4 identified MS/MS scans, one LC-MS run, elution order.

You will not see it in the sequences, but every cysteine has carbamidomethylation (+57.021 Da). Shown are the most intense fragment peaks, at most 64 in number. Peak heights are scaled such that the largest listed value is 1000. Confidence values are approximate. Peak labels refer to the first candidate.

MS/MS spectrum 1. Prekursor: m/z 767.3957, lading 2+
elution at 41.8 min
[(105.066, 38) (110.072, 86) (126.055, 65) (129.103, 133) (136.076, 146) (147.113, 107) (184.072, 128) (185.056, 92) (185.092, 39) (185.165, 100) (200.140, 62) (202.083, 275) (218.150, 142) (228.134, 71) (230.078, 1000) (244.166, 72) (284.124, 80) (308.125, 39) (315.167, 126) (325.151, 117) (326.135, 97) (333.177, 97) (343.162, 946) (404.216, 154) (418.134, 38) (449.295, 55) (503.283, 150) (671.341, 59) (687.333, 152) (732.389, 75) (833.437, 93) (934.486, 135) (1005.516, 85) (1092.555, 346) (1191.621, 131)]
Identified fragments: 147.113 y1+; 218.150 y2+; 333.177 y3+; 404.216 y4+; 503.283 y5+; 732.389 y7+; 833.437 y8+; 934.486 y9+; 1005.516 y10+; 1092.555 y11+; 1191.621 y12+; 230.078 b2+; 343.162 b3+; 129.103 y1-H2O+; 200.140 y2-H2O+; 325.151 b3-H2O+; 326.135 b3-NH3+; 202.083 a2+; 315.167 a3+; 228.134 QV internal
Putative peptide: NDLVSATTTQVADAK (prob. 99%)
Theoretical neutral mass: 1532.7682 Da
Backbone bonds with an ion: 12 of 14
From protein: Inter-alpha-trypsin inhibitor heavy chain 2 (ITIH2, F7DAF6)
Neutral mass: 1532.777 Da

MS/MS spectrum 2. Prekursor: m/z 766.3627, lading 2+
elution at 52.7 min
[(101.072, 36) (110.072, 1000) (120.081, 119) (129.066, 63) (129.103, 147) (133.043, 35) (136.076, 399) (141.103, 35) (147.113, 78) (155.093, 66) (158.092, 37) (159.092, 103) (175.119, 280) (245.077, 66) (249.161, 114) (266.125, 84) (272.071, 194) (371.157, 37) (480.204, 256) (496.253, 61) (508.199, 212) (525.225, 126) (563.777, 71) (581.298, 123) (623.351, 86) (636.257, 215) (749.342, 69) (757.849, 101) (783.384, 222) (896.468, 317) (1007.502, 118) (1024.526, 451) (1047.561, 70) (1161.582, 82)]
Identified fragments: 175.119 y1+; 623.351 y5+; 783.384 y6+; 896.468 y7+; 1024.526 y8+; 1161.582 y9+; 581.298 y9++; 272.071 b2+; 508.199 b4+; 636.257 b5+; 749.342 b6+; 158.092 y1-NH3+; 1007.502 y8-NH3+; 480.204 a4+; 757.849 p-NH3++; 266.125 HQ internal; 525.225 CVHQ internal; 101.072 imm Q; 110.072 imm H; 120.081 imm F; 133.043 imm C(cam)
Putative peptide: (pyro)-QCVHQLCFTSLR (prob. 99%)
Theoretical neutral mass: 1530.7072 Da
Backbone bonds with an ion: 7 of 11
From protein: Microfibril associated protein 5 (MFAP5, A0A3Q2HBM1)
Neutral mass: 1530.711 Da

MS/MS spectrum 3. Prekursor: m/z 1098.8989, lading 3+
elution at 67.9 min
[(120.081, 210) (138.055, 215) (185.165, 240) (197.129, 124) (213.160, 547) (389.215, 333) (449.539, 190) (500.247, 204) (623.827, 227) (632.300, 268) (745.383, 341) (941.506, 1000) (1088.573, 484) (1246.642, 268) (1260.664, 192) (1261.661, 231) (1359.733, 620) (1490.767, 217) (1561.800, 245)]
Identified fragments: 389.215 y3+; 632.300 y5+; 745.383 y6+; 941.506 y8+; 1088.573 y9+; 1260.664 y11+; 213.160 b2+; 1246.642 b11+; 623.827 b11++; 1359.733 b12+; 1490.767 b13+; 1561.800 b14+; 500.247 y4-NH3+; 185.165 a2+; 197.129 PV internal; 120.081 imm F; 1261.661 y11+ isotope
Putative peptide: IVIFTQGRDDTIMATGSEVTAFPVLDQNQK (prob. 90%)
Theoretical neutral mass: 3293.6602 Da
Backbone bonds with an ion: 11 of 29
Neutral mass: 3293.675 Da

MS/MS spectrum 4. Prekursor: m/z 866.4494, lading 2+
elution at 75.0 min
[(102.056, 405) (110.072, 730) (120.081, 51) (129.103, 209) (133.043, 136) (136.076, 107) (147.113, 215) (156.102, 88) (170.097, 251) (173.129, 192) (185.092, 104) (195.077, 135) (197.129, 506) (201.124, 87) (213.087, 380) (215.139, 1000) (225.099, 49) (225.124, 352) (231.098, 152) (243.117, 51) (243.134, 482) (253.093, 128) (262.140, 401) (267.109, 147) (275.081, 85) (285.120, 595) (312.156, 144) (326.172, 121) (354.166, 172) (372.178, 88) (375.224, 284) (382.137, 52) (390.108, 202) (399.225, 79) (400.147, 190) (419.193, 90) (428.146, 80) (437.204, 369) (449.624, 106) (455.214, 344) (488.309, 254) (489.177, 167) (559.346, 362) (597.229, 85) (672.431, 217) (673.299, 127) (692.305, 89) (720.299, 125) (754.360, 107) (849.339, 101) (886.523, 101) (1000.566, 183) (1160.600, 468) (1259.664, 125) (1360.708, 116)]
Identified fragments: 147.113 y1+; 262.140 y2+; 375.224 y3+; 488.309 y4+; 559.346 y5+; 672.431 y6+; 886.523 y8+; 1000.566 y9+; 1160.600 y10+; 1259.664 y11+; 1360.708 y12+; 243.134 b2+; 372.178 b3+; 129.103 y1-H2O+; 225.124 b2-H2O+; 354.166 b3-H2O+; 455.214 b4-H2O+; 102.056 a1+; 215.139 a2+; 173.129 TV-CO internal; 201.124 TV internal; 213.087 ET-H2O internal; 231.098 ET internal; 275.081 CN internal; 390.108 CND internal; 399.225 DVLA internal; 489.177 VCND internal; 133.043 imm C(cam)
Putative peptide: ELETVCNDVLALLDK (prob. 99%)
Theoretical neutral mass: 1730.8761 Da
Backbone bonds with an ion: 12 of 14
From protein: 14-3-3 protein eta-like protein (K9KAK3)
Neutral mass: 1730.884 Da

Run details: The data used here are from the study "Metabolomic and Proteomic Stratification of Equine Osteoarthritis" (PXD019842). Sample species: Equus caballus. Sample details: material: synovial fluid; extract: ProteoMiner depleted. The protease used was trypsin. Which instrument? Q Exactive.